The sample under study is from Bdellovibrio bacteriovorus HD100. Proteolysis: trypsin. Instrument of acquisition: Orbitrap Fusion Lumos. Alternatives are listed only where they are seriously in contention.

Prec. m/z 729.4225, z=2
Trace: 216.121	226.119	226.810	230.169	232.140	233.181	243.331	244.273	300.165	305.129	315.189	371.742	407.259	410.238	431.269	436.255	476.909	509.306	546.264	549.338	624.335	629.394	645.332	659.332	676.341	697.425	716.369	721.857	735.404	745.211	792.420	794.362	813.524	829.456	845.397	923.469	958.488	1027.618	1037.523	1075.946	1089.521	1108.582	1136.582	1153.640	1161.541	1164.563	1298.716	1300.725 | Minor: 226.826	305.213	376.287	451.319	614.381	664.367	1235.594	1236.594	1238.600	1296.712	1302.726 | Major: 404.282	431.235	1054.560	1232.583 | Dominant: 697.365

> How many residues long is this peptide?
11 residues.

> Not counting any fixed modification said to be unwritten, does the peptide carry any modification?
Yep: a TMTpro tag on the N-terminus.

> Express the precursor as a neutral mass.
Take the m/z, subtract 1.00728, multiply what remains by 2, and you get 1456.830 Da.

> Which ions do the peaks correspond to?
y2 +GR at 232.140; y4 +AQ at 431.235; y5 +D at 546.264; y6 +V at 645.332; y7 +A at 716.369; y8 +L at 829.456; y10 +PQ at 1054.560; b1 +[TMTpro]-V at 404.282; b3 +PQ at 629.394; b5 +LA at 813.524; b7 +VD at 1027.618; y10-17 at 1037.523; a1 at 376.287; int(PQLA) at 410.238; int(PQLAV) at 509.306; int(PQLAVD) at 624.335; cleaved tag at 305.213

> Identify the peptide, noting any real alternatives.
  [TMTpro]-VPQLAVDAQGR: high
Likely interfering peptide: [TMTpro]-MLDAGMNVM[Oxidation]R [z=2] - b2 at 549.338; b3 at 664.367; b4 at 735.404; b5 at 792.420; y7 at 794.362; b6 at 923.469; b8 at 1136.582